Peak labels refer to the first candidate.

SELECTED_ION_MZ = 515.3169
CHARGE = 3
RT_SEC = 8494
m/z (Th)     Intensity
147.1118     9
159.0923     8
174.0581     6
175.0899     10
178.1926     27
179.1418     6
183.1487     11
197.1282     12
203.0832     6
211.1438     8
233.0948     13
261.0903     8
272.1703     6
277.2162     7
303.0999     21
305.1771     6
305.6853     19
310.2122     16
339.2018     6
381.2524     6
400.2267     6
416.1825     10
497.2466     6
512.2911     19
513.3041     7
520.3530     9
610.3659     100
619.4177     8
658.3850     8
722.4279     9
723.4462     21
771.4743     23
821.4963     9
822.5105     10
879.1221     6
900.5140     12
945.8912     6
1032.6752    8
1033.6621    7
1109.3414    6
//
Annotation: 610.3659 y5 | 723.4462 y6 | 512.2911 b5 | 305.6853 y5(2+) | 310.2122 internal-PVL | 197.1282 internal-PV | 183.1487 internal-LP-CO | 175.0899 a2 | 822.5105 y7 | 821.4963 b8 | 722.4279 b7 | 619.4177 internal-PVLPLV | 211.1438 internal-LP | 1032.6752 y9 | 513.3041 y4 | 400.2267 y3 | 203.0832 b2 | 272.1703 y2 | 339.2018 internal-PLQ
Putative peptide: MAPVLPLVLPLQPR [0.99]
Chemical formula: C73H126N18O16S | Calculated monoisotopic mass: 1542.9320 Da | Precursor mass error: -2.0 ppm | Matched intensity: 58% | Bond coverage: 8 of 13 | Protein match: Rod outer segment membrane protein 1 (ROM1, Q03395) | Residues: 1-14 | Observed mass: 1542.929 Da

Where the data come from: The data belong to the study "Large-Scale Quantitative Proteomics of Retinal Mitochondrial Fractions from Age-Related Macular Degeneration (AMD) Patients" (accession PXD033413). The sample under study is from Homo sapiens. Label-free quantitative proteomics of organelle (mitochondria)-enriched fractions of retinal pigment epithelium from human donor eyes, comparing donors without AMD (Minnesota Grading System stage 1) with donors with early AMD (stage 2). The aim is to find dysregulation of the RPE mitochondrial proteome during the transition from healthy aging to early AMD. Recorded for this sample: material: retinal pigment epithelium, organelle-enriched fraction; clinical group: no AMD (Minnesota Grading System stage 1). The digestion used trypsin. The mass spectrometer was Orbitrap Fusion Lumos.